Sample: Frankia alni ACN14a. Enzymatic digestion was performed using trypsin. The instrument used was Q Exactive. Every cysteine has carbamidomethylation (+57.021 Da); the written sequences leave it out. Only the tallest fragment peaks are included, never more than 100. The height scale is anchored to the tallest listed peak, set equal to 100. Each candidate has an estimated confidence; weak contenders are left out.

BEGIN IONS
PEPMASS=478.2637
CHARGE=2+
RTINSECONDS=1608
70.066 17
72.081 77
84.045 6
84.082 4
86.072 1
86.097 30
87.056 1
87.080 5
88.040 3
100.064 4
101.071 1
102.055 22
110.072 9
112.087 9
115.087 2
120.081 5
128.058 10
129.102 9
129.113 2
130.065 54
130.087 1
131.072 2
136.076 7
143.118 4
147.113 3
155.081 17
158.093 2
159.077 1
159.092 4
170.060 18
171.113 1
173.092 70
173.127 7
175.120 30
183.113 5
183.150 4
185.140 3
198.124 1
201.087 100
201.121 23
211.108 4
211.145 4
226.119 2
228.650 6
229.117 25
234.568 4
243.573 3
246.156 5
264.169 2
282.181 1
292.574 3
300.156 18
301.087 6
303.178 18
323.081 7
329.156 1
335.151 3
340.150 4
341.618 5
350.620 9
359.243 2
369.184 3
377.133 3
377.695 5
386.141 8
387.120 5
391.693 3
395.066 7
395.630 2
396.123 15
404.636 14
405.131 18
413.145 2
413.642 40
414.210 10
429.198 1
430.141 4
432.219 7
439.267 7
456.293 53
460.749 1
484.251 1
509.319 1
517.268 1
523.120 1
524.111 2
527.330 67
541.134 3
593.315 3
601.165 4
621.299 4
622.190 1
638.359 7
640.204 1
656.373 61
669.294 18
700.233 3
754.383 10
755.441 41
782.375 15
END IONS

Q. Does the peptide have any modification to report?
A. No, none.

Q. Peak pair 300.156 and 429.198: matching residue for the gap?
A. Taking the difference yields 129.042, in agreement with glutamate (E), residue mass 129.043.

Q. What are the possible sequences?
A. AEVEAPLAR
Assignment confidence: confident
Close rivals: nothing close

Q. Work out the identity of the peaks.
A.
70.066: imm. P
72.081: imm. V
84.045: imm. E-H2O
86.097: imm. L/I
102.055: imm. E
112.087: imm. R-NH3
129.113: imm. R
158.093: y1-NH3
173.092: a2
175.120: y1
183.150: PL-CO internal
201.087: b2
201.121: EV-CO internal
211.108: EV-H2O internal
211.145: PL internal
228.650: y4^2+
229.117: EV internal
246.156: y2
264.169: y5^2+
282.181: APL internal
300.156: b3
359.243: y3
429.198: b4
439.267: y4-NH3
456.293: y4
527.330: y5
638.359: y6-H2O
656.373: y6
755.441: y7

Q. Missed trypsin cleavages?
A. The peptide contains none.

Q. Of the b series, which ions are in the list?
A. b2, b3 and b4.

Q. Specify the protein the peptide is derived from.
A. GntR-family transcriptional regulator (FRAAL3126, Q0RL35), residues 110 to 118.